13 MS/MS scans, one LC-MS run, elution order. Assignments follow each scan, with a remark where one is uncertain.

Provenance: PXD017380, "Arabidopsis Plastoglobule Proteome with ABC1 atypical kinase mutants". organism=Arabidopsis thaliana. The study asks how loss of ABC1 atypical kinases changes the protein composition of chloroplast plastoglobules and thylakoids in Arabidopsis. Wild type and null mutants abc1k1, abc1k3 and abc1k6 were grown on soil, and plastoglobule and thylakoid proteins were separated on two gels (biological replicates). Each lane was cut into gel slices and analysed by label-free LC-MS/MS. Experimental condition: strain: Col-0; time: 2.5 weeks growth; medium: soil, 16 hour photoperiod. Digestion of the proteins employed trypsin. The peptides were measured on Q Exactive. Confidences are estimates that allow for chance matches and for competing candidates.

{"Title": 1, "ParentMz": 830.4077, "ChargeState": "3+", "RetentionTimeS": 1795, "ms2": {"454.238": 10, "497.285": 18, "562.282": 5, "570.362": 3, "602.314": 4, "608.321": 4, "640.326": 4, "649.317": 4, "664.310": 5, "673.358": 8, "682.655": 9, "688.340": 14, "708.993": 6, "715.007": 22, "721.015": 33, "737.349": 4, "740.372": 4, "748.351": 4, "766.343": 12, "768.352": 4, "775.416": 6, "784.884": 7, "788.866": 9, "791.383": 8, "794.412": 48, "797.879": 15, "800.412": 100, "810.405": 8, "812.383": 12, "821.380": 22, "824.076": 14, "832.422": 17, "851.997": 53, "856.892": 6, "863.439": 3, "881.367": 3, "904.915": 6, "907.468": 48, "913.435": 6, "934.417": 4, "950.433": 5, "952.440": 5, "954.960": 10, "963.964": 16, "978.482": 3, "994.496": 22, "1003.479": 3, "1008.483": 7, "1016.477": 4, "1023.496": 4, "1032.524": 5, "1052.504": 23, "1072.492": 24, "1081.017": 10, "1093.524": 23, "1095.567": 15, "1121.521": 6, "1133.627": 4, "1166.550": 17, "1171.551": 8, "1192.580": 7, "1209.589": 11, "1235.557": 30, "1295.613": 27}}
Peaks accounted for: 602.314 y5 | 673.358 y6 +A | 810.405 y7 +H | 907.468 y8 +P | 454.238 y8^2 | 994.496 y9 +S | 1209.589 y11 +NT | 856.892 y16^2 | 913.435 y17^2 +L | 963.964 y18^2 +T | 1081.017 y20^2 +PH | 721.015 y20^3 | 978.482 b9 | 1093.524 b10 +D | 1192.580 b11 +V | 791.383 b15^2 | 1072.492 b20^2 | 1171.551 b22^2 +TP | 904.915 y17-NH3^2 | 954.960 y18-H2O^2 | 1023.496 y19-H2O^2 | 688.340 b13-H2O^2 | 824.076 precursor-H2O^3 | 664.310 int. PHAQET
Best match: VLDPHTLSDDVSNTSPHAQETPK with an M+1 precursor
Confidence: 0.99
Modifications: none
Chemical formula: C105H166N30O40
Intensity explained: 36%
Backbone bonds with an ion: 15 of 22
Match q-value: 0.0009
Measured neutral mass: 2488.201 Da (M+1 peak)

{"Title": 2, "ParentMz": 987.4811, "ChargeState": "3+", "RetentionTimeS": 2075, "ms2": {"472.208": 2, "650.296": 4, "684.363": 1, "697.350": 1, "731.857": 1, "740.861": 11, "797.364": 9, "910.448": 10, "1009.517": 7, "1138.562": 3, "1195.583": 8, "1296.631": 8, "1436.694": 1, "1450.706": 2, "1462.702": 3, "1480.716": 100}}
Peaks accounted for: nothing assigned
Best match: unknown
Measured neutral mass: 2959.421 Da

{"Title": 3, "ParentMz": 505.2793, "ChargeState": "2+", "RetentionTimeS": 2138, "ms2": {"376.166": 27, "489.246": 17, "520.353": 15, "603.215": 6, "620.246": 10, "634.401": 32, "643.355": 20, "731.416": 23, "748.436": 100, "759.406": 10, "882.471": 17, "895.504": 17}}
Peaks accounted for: 520.353 y4 | 634.401 y5 +N | 748.436 y6 +N | 895.504 y7 +F | 376.166 b4 | 731.416 y6-NH3 | 620.246 b6-NH3 | 489.246 int. NNFI
Best match: GGFNNFIIK
Confidence: 0.99
Modifications: none
Chemical formula: C48H72N12O12
Intensity explained: 82%
Backbone bonds with an ion: 4 of 8
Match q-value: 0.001
Measured neutral mass: 1008.544 Da
Cleavage: one end was not made by the enzyme

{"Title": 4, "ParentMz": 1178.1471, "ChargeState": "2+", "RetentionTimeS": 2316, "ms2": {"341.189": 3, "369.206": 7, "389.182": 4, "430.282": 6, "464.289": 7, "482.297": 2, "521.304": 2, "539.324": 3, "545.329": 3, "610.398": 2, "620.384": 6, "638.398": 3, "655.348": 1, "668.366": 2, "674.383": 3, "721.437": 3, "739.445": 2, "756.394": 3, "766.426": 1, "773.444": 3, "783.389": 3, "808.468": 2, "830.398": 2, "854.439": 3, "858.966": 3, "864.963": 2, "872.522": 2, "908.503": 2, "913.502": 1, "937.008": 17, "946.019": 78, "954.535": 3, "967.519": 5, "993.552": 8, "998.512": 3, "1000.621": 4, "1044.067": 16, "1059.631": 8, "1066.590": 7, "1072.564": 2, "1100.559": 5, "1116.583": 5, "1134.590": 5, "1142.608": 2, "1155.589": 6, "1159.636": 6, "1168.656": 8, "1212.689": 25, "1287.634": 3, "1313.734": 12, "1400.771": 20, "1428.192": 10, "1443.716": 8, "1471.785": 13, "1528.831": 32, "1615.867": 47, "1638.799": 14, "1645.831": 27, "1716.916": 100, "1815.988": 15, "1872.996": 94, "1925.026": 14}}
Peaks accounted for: 545.329 y5 | 674.383 y6 +E | 773.444 y7 +V | 872.522 y8 +V | 1000.621 y9 +K | 1212.689 y11 +PD | 1313.734 y12 +T | 1400.771 y13 +S | 1471.785 y14 +A | 1528.831 y15 +G | 1615.867 y16 +S | 1716.916 y17 +T | 858.966 y17^2 | 1815.988 y18 +V | 908.503 y18^2 | 1872.996 y19 +G | 937.008 y19^2 | 993.552 y20^2 +I | 1044.067 y21^2 +T | 369.206 b4 | 482.297 b5 +I | 539.324 b6 +G | 638.398 b7 +V | 739.445 b8 +T | 954.535 b11 +SGA | 1142.608 b13 +ST | 1925.026 b20 | 998.512 b21^2 +A | 756.394 y15-NH3^2 | 464.289 b5-H2O | 521.304 b6-H2O | 620.384 b7-H2O | 721.437 b8-H2O | 808.468 b9-H2O | 610.398 a7 | 1168.656 precursor-H2O^2 | 668.366 int. PDKVVE
Best match: GPITIGVTSGASTPDKVVEDALVK with an M+1 precursor
Confidence: 0.99
Modifications: none
Chemical formula: C103H176N26O36
Intensity explained: 70%
Backbone bonds with an ion: 18 of 23
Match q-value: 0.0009
Measured neutral mass: 2354.280 Da (M+1 peak)

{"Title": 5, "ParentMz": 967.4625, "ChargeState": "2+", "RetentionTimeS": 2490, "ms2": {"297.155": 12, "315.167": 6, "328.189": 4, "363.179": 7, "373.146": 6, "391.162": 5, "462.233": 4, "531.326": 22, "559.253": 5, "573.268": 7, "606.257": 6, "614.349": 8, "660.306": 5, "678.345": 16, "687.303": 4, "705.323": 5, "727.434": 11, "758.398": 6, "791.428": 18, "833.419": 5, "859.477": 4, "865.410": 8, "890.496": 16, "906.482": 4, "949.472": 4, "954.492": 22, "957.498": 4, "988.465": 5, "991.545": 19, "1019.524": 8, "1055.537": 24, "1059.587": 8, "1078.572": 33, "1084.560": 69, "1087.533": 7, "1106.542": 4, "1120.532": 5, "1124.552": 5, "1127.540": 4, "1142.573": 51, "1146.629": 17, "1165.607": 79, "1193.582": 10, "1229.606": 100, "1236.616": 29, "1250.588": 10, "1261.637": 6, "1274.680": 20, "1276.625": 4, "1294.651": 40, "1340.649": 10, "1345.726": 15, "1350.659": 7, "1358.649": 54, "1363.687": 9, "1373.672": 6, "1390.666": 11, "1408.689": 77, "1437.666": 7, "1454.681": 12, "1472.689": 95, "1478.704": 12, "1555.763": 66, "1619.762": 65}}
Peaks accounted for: 678.345 y5 | 791.428 y6 +L | 954.492 y7 +Y | 1055.537 y8 +T | 1142.573 y9 +S | 1229.606 y10 +S | 1358.649 y11 +E | 1472.689 y12 +N | 1619.762 y13 +F | 315.167 b3 +VSQ | 462.233 b4 +F | 705.323 b6 +NE | 614.349 y5-CH4SO | 727.434 y6-CH4SO | 890.496 y7-CH4SO | 991.545 y8-CH4SO | 1078.572 y9-CH4SO | 1124.552 y9-H2O | 1165.607 y10-CH4SO | 1294.651 y11-CH4SO | 1340.649 y11-H2O | 1408.689 y12-CH4SO | 1454.681 y12-H2O | 1555.763 y13-CH4SO | 865.410 y14-H2O^2 | 297.155 b3-H2O | 559.253 b5-NH3 | 391.162 int. FNE
Best match: VSQFNESSTYLM(ox)GWLR
Confidence: 0.85
Close rivals: VSQFNESSTYLMGW(ox)LR (0.15)
The peaks do not settle the modification site.
Modifications: oxidation on M12
Chemical formula: C86H128N22O27S
Intensity explained: 71%
Backbone bonds with an ion: 9 of 15
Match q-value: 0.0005
Measured neutral mass: 1932.910 Da
Cleavage: one end was not made by the enzyme

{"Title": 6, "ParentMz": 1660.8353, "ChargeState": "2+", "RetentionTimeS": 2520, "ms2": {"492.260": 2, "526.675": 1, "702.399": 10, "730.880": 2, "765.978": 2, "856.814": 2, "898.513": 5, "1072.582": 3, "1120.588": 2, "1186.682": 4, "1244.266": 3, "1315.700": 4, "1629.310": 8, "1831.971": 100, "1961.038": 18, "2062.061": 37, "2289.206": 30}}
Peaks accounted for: 492.260 y4 | 702.399 y6 +PI | 898.513 y8 +PV | 1072.582 y10 +SS | 1831.971 y17 | 1961.038 y18 +E | 2062.061 y19 +T | 2289.206 y21 +NL
Best match: AQQGEVAM(ox)EANLTEPGYSLELSSPVPIGYPR with an M+1 precursor
Confidence: 0.85
Modifications: oxidation on M8
Chemical formula: C145H227N37O50S
Intensity explained: 89%
Backbone bonds with an ion: 8 of 30
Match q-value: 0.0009
Measured neutral mass: 3319.656 Da (M+1 peak)

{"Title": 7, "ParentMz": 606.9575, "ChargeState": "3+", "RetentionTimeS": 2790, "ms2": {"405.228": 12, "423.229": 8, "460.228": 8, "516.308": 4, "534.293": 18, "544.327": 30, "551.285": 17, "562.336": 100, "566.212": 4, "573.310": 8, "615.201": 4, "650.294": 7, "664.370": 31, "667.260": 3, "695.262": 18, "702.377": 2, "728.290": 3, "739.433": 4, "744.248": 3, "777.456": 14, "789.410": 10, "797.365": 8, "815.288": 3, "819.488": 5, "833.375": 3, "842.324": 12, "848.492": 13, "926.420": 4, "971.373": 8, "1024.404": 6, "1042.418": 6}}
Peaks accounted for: 423.229 y3 +EFK | 551.285 y4 +Q | 664.370 y5 +L | 777.456 y6 +L | 848.492 y7 +A | 566.212 b5 | 695.262 b6 +E | 842.324 b7 +F | 971.373 b8 +E | 1042.418 b9 +A | 1024.404 b9-H2O
Best match: NLNEAEFEALLQEFK, carrying an aluminium ion in place of three protons (+23.958 Da) at an undetermined site
Confidence: 0.90
Measured neutral mass: 1817.851 Da

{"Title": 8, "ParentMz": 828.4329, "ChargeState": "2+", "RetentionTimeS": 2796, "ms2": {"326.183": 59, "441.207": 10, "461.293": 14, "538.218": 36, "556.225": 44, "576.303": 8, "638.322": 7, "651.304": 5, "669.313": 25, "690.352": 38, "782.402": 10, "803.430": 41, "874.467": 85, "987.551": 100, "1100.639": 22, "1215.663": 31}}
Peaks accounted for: 576.303 y6 | 690.352 y7 +N | 803.430 y8 +I | 874.467 y9 +A | 987.551 y10 +I | 1100.639 y11 +I | 1215.663 y12 +D | 556.225 b5 | 669.313 b6 +I | 782.402 b7 +I | 538.218 b5-H2O | 651.304 b6-H2O
Best match: DS(fo)PLDIIAINDTGGVK
Confidence: 0.25
Close rivals: (fo)-DSPLDIIAINDTGGVK (0.10)
The peaks do not settle the modification site.
Measured neutral mass: 1654.851 Da

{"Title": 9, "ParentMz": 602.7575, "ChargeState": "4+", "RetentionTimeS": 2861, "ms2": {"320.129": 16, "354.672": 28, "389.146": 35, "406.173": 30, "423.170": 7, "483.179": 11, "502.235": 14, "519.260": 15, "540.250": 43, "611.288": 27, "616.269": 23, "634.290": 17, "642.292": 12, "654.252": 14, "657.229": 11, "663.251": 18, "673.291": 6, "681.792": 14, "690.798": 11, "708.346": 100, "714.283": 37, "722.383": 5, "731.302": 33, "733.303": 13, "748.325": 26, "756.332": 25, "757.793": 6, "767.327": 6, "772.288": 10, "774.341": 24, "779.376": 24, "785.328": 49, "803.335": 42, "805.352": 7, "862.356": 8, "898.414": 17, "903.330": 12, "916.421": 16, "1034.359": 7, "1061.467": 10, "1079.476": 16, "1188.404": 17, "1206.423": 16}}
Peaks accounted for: 540.250 y4 | 611.288 y5 +A | 708.346 y6 +P | 354.672 y6^2 | 779.376 y7 +A | 406.173 b3 +QYN | 519.260 b4 +L | 772.288 b6 +D(al)N | 903.330 b7 +M | 1034.359 b8 +M | 1206.423 b10 +DG | 389.146 b3-NH3 | 502.235 b4-NH3 | 1188.404 b10-H2O | 803.335 precursor^3
Best match: QYNLDNMMDGFYIAPAFMDK and an aluminium ion in place of three protons (+23.958 Da), position not fixed by the fragments
Confidence: 0.90
Measured neutral mass: 2407.001 Da

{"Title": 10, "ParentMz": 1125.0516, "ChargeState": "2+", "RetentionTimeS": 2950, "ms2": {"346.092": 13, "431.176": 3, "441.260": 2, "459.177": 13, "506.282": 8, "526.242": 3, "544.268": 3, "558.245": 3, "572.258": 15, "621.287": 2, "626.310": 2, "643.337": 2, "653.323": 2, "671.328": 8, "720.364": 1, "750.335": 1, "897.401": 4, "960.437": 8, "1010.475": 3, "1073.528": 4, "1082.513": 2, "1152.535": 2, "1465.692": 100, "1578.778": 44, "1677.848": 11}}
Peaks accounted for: 621.287 y5 | 750.335 y6 +E | 897.401 y7 +F | 1010.475 y8 +L | 1465.692 y13 | 1578.778 y14 +L | 1677.848 y15 +V | 346.092 b3 +DDD | 459.177 b4 +L | 572.258 b5 +L | 671.328 b6 +V | 653.323 b6-H2O | 431.176 a4 | 544.268 a5 | 643.337 a6
Best match: DDDLLVLPTDAALFEDPS(fo)FK
Confidence: 0.85
Modifications: formylation on S18
Chemical formula: C102H153N21O36
Intensity explained: 86%
Backbone bonds with an ion: 9 of 19
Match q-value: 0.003
Measured neutral mass: 2248.089 Da

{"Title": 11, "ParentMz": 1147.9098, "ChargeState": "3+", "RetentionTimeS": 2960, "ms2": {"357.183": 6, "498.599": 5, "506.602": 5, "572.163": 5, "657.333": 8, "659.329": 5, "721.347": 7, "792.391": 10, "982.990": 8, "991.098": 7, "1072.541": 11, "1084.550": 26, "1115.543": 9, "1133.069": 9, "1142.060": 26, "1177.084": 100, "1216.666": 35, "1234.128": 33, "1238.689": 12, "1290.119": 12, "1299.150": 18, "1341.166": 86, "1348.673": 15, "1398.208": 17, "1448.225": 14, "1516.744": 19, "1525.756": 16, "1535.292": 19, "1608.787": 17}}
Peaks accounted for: 721.347 y6 | 792.391 y7 +A | 1216.666 y11 | 1084.550 y20^2 | 1177.084 y22^2 +AN | 1341.166 y25^2 +SQI | 1448.225 y27^2 +TL | 1525.756 y29-NH3^2 | 1072.541 b10-NH3
Best match: INFGDTLSQIANGFSSGSWDKPTLLAW(diox)GIADK
Confidence: 0.35
Measured neutral mass: 3440.708 Da

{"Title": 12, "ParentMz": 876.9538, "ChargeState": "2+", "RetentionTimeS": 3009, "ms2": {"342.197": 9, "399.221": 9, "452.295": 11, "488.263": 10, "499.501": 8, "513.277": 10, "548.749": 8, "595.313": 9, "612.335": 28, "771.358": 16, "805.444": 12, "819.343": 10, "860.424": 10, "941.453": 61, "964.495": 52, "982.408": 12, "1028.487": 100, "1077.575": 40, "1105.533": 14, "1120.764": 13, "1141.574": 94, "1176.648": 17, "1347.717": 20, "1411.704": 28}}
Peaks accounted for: 771.358 y6 | 941.453 y8 +GL | 1028.487 y9 +S | 1141.574 y10 +L | 1411.704 y13 +GNV | 342.197 b3 +DIL | 399.221 b4 +G | 513.277 b5 +N | 612.335 b6 +V | 1077.575 y10-CH4SO | 1176.648 y11-CH4SO | 595.313 b6-NH3
Best match: DILGNVLSGLSM(ox)QFSR
Confidence: 0.90
Modifications: oxidation on M12
Chemical formula: C75H125N21O25S
Intensity explained: 70%
Backbone bonds with an ion: 7 of 15
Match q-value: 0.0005
Measured neutral mass: 1751.893 Da

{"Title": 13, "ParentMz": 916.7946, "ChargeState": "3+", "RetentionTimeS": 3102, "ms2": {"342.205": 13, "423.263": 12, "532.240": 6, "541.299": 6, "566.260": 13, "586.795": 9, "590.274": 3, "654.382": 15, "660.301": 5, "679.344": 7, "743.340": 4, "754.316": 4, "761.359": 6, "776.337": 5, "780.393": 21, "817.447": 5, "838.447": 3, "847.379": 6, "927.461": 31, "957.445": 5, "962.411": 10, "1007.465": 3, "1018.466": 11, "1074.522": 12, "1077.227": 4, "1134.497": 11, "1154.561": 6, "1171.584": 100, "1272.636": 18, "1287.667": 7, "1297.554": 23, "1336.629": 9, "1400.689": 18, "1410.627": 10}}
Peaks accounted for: 566.260 y4 | 679.344 y5 +L | 780.393 y6 +T | 927.461 y7 +F | 1074.522 y8 +F | 1171.584 y9 +P | 1272.636 y10 +T | 1400.689 y12 +GA | 342.205 b3 +DLL | 541.299 b5 +AQ | 654.382 b6 +L | 817.447 b7 +Y | 1154.561 y9-NH3 | 532.240 int. PSFAE
Best match: DLLAQLYPSFAEGATPFFTLNW(diox)SK
Confidence: 0.85
Modifications: dioxidation on W22
Chemical formula: C130H186N28O38
Intensity explained: 65%
Backbone bonds with an ion: 12 of 23
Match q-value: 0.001
Measured neutral mass: 2747.362 Da